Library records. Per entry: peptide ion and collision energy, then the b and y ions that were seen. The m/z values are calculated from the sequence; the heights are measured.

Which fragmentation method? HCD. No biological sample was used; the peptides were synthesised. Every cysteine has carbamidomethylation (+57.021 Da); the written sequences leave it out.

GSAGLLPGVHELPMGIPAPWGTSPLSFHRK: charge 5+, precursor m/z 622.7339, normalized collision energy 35
(145.0608 7) b2
(147.1128 6) y1
(216.0979 4) b3
(220.6400 1) y3++
(273.1194 8) b4
(294.1743 4) y4++
(303.2139 7) y2
(337.6903 3) y5++
(386.2034 12) b5
(439.2350 2) y11+++
(440.2728 16) y3
(442.7587 12) y7++
(445.2481 1) b10++
(471.5860 84) y12+++
(486.2747 7) y8++
(495.2650 3) y13+++
(499.2875 7) b6
(509.7694 2) b11++
(527.6159 6) y14+++
(536.7985 4) y9++
(565.3093 40) y10++
(565.3106 40) y15+++
(566.3115 13) b12++
(587.3412 15) y4
(614.8379 4) b13++
(658.3489 36) y11++
(660.3489 2) y18+++
(674.3733 18) y5
(680.3581 1) b14++
(706.8753 100) y12++
(708.8688 12) b15++
(742.3939 14) y13++
(765.4109 3) b16++
(787.4573 5) y6
(790.9202 29) y14++
(884.5101 18) y7
(889.4890 1) b10
(971.5421 8) y8
(1018.5316 3) b11
(1019.5326 2) b21++
(1072.5898 5) y9
(1129.6113 18) y10
(1131.6157 10) b12
(1315.6906 6) y11
(1412.7433 4) y12
(1416.7303 4) b15

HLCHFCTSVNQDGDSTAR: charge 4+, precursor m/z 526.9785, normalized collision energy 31
(175.1190 21) y1
(246.1561 18) y2
(251.1503 16) b2
(347.2037 29) y3
(348.1577 6) b5++
(428.1731 22) b6++
(434.2358 81) y4
(478.6969 20) b7++
(522.2130 49) b8++
(548.2398 14) b4
(549.2627 40) y5
(571.7471 15) b9++
(606.2842 100) y6
(628.7686 18) b10++
(695.3082 8) b5
(721.3111 46) y7

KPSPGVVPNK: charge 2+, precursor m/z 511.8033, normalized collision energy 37
(147.1128 25) y1
(226.1550 31) b2
(261.1557 20) y2
(313.1870 12) b3
(355.7134 28) y7++
(358.2085 100) y3
(399.2294 4) y8++
(410.2398 4) b4
(447.7558 4) y9++
(457.2769 12) y4
(467.2613 3) b5
(566.3297 19) b6
(613.3668 3) y6
(665.3981 47) b7
(710.4196 29) y7
(797.4516 17) y8
(876.4938 6) b9
(894.5043 23) y9

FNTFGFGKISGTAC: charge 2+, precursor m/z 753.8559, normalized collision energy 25
(179.0485 100) y1
(250.0856 57) y2
(262.1186 68) b2
(351.1333 6) y3
(363.1663 49) b3
(408.1548 10) y4
(495.1868 18) y5
(499.2422 1) y10++
(510.2347 6) b4
(567.2562 8) b5
(572.7764 5) y11++
(608.2708 9) y6
(623.3002 10) y12++
(629.3168 4) b12++
(664.8353 5) b13++
(680.3217 3) y13++
(714.3246 11) b6
(736.3658 17) y7
(771.3461 2) b7
(793.3873 51) y8
(899.4410 5) b8
(940.4557 24) y9
(997.4772 86) y10
(1012.5251 16) b9
(1099.5571 11) b10
(1144.5455 38) y11
(1156.5786 4) b11
(1245.5933 27) y12
(1257.6262 14) b12
(1328.6633 20) b13
(1359.6361 2) y13

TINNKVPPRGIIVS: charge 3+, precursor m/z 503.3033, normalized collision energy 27
(106.0499 29) y1
(205.1183 8) y2
(215.1390 7) b2
(329.1819 3) b3
(419.7609 2) y8++
(443.2249 1) b4
(571.3198 4) b5
(595.8538 24) b11++
(647.3855 3) y12++
(652.3959 100) b12++
(670.3882 8) b6
(701.9301 36) b13++
(741.4617 2) y7
(838.5145 5) y8

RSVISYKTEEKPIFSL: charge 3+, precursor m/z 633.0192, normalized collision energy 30
(132.1019 76) y1
(219.1339 100) y2
(343.2088 18) b3
(366.2024 60) y3
(456.2929 20) b4
(468.2691 36) b8++
(532.7904 16) b9++
(543.3250 62) b5
(576.3392 51) y5
(597.3117 27) b10++
(661.3591 74) b11++
(706.3882 96) b6
(766.4276 62) b13++
(833.4767 29) y7
(834.4832 74) b7
(839.9618 61) b14++
(962.5193 47) y8
(1063.5670 52) y9
(1064.5735 29) b9

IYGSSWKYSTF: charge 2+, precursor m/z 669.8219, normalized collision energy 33
(166.0863 100) y1
(267.1339 44) y2
(277.1547 68) b2
(334.1761 27) b3
(645.3243 81) y5
(831.4036 30) y6
(918.4356 27) y7
(1005.4677 13) y8
(1062.4891 94) y9
(1225.5524 33) y10

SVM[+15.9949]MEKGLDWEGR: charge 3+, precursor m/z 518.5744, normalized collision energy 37
(175.1190 100) y1
(187.1077 35) b2
(232.1404 28) y2
(361.1830 12) y3
(480.7485 11) y8++
(547.2623 31) y4
(662.2892 18) y5
(775.3734 8) y6
(832.3948 47) y7
(960.4897 10) y8
(1089.5323 13) y9

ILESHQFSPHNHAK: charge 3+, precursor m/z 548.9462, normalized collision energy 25
(147.1128 3) y1
(218.1499 2) y2
(227.1754 24) b2
(303.6590 1) y5++
(352.1854 6) y6++
(354.6874 1) b6++
(355.2088 1) y3
(356.2180 3) b3
(395.7014 2) y7++
(428.2216 1) b7++
(443.2500 1) b4
(469.2518 2) y4
(471.7376 2) b8++
(520.2640 1) b9++
(533.2649 3) y9++
(580.3090 1) b5
(588.7935 1) b10++
(601.7943 9) y10++
(606.3107 2) y5
(645.3104 24) y11++
(645.8149 14) b11++
(703.3634 9) y6
(708.3675 1) b6
(709.8316 100) y12++
(714.3444 4) b12++
(749.8629 6) b13++
(766.3737 42) y13++
(790.3954 3) y7
(855.4359 1) b7
(937.4639 3) y8
(942.4680 2) b8
(1065.5225 1) y9
(1290.6226 1) b11

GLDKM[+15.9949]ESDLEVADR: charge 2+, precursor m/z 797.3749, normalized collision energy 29
(171.1128 17) b2
(175.1190 65) y1
(286.1397 12) b3
(290.1459 11) y2
(361.1830 37) y3
(414.2347 15) b4
(460.2514 36) y4
(561.2701 11) b5
(589.2940 21) y5
(590.7612 2) y10++
(654.8087 35) y11++
(690.3127 10) b6
(702.3781 54) y6
(712.3221 32) y12++
(768.8641 2) y13++
(817.4050 27) y7
(892.3717 7) b8
(904.4371 73) y8
(1005.4557 3) b9
(1033.4796 100) y9
(1134.4983 5) b10
(1180.5150 53) y10
(1233.5668 2) b11
(1423.6370 2) y12

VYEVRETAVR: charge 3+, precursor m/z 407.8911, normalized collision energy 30
(175.1190 10) y1
(263.1390 2) b2
(274.1874 1) y2
(345.2245 2) y3
(366.2116 2) y6++
(415.7458 33) y7++
(446.2722 3) y4
(480.2671 54) y8++
(561.7988 100) y9++
(575.3148 4) y5
(948.4785 3) b8